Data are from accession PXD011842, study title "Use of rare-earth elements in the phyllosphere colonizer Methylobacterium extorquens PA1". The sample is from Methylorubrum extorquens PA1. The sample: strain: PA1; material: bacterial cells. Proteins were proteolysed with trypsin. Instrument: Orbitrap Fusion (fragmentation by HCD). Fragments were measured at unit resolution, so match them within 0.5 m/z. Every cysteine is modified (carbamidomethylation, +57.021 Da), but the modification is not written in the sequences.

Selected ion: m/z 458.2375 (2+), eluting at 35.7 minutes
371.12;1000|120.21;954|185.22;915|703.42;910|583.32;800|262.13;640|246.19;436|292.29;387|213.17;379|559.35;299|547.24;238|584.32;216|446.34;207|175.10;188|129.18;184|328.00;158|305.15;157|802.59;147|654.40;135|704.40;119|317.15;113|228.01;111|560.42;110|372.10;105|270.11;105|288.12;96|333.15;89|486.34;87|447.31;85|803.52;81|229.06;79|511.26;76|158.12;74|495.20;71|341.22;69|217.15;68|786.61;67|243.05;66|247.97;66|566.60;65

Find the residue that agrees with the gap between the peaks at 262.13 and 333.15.
gap=71.02; residue=alanine (A); residue mass=71.04

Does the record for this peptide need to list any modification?
No.

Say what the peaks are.
y1+ 175.10 | y3+ 371.12 | y4+ 486.34 | y5+ 583.32 | y5++ 292.29 | y6+ 654.40 | y6++ 328.00 | b3+ 262.13 | b4+ 333.15 | y1-NH3+ 158.12 | a4+ 305.15 | imm. F 120.21 | y3+ 13C 372.10 | y5+ 13C 584.32

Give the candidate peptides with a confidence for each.
GGFAPDPVR
Confidence: high

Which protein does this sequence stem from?
Pyridoxine 5'-phosphate synthase (pdxJ, A0A2N9AS72), residues 21 to 29.

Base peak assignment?
m/z 371.12 is y3+: the last 3 residues (PVR), charge 1+.

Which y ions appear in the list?
y1, y3, y4, y5 and y6.

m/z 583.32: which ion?
Peak at m/z 583.32, assigned y5+: the last 5 residues (PDPVR), charge 1+.